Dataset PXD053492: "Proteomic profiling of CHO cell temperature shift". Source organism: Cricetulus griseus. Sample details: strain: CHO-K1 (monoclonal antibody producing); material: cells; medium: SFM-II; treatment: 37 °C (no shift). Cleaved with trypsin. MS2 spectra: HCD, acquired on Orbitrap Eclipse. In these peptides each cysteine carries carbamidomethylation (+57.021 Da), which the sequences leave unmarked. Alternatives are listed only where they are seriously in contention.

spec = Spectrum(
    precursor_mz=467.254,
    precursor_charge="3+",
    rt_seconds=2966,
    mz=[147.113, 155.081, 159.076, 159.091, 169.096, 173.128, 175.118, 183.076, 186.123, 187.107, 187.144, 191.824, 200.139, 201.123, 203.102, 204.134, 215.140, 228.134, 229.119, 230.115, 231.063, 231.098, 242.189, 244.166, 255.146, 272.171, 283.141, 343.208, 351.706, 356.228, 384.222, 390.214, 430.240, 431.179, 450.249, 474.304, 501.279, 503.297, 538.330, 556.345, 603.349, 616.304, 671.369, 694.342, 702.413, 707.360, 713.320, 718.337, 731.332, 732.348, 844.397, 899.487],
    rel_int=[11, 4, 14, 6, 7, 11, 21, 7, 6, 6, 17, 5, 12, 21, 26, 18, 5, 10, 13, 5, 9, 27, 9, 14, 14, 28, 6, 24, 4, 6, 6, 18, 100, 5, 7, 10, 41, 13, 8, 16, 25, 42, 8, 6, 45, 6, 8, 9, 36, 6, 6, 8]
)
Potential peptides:
1. LKNISLDDASAPR: 99%
Mods: none
Molecular formula: C59H102N18O21
Calculated monoisotopic mass: 1398.7467 Da
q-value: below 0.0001
Order not shown by the fragments: L1-K2, I4-S5
Peak annotations:
* 175.118 = y1
* 272.171 = y2
* 343.208 = y3
* 430.240 = y4
* 501.279 = y5
* 616.304 = y6
* 731.332 = y7
* 242.189 = b2
* 356.228 = b3
* 556.345 = b5
* 899.487 = b8
* 450.249 = b8(2+)
* 255.146 = y2-NH3
* 713.320 = y7-H2O
* 538.330 = b5-H2O
* 384.222 = b7-NH3(2+)
* 159.076 = int. AS
* 169.096 = int. AP
* 173.128 = int. IS-CO
* 200.139 = int. NI-CO
* 201.123 = int. IS
* 228.134 = int. NI
* 229.119 = int. LD
* 230.115 = int. ASA
* 231.063 = int. DD
* 431.179 = int. SLDD